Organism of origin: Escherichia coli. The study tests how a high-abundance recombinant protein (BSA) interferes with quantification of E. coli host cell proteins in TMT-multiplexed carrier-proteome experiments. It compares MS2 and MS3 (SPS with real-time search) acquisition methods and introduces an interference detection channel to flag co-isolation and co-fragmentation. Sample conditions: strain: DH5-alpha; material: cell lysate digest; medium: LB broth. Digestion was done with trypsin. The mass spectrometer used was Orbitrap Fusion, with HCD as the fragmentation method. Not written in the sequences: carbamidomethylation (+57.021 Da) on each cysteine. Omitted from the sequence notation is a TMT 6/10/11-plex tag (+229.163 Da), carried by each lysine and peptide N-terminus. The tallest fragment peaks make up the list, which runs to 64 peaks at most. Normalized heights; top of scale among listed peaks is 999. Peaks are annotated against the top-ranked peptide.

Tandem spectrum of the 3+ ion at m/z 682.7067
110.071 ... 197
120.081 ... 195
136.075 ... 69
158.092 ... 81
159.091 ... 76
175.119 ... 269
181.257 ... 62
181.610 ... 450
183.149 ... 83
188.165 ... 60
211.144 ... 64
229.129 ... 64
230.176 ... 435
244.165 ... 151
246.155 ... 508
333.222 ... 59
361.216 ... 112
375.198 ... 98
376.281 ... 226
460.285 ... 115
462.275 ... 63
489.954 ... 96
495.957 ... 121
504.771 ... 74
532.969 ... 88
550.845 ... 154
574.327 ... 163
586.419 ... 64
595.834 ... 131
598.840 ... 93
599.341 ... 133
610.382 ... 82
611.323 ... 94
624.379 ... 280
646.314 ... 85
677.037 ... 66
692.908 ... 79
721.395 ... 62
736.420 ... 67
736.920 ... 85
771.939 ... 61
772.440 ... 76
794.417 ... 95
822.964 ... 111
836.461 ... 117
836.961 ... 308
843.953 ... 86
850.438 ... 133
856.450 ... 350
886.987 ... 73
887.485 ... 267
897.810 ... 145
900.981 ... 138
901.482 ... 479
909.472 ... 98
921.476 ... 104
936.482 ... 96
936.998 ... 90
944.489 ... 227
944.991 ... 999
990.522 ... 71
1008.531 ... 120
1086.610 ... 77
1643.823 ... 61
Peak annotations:
175.119,y1 +R
246.155,y2 +A
375.198,y3 +E
646.314,y6 +AAE
856.450,y8 +PL
598.840,y11(2+) +ALR
361.216,b1 +M
460.285,b2 +V
574.327,b3 +N
721.395,b4 +F
850.438,b5 +E
921.476,b6 +A
595.834,b8(2+) +LR
736.420,b11(2+) +PLA
771.939,b12(2+) +A
836.461,b13(2+) +E
900.981,b14(2+) +E
936.482,b15(2+) +A
158.092,y1-NH3
229.129,y2-NH3
333.222,a1
677.037,parent-NH3(3+)
120.081,F immonium
599.341,y11(2+)+i
736.920,b11(2+)+i
772.440,b12(2+)+i
Possible sequences:
1. MVNFEALRPLAAEEAR [99%]
Explained intensity: 35%; Cleavages seen: 13 of 15; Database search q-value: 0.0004; Taxon: Escherichia coli